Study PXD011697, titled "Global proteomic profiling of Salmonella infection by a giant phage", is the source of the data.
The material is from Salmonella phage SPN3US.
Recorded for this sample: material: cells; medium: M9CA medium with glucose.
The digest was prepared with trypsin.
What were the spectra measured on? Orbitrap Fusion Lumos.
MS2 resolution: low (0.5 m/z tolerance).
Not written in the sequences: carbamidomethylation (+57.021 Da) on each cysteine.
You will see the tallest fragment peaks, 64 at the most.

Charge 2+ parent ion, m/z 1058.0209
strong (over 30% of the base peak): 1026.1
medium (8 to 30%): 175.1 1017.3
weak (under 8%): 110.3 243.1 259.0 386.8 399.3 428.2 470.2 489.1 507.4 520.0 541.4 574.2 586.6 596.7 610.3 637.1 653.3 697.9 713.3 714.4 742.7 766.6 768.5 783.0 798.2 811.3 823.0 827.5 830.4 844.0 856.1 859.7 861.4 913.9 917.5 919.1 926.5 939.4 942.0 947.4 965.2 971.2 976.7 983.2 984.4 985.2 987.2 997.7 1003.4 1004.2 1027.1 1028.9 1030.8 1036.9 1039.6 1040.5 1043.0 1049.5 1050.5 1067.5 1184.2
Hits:
1. RIEAVTGEGAM(+15.99)ATVHAQSDR	90%
Chemical formula: C85H143N29O32S; Precursor error: +4.6 ppm; Explained intensity: 9%; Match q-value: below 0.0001; Residues the ladder does not order: R1-E3, A4-V14, H15-D19
Fragment assignments:
H immonium: 110.3
y1: 175.1
b3: 399.3
b6-NH3: 653.3
y6: 713.3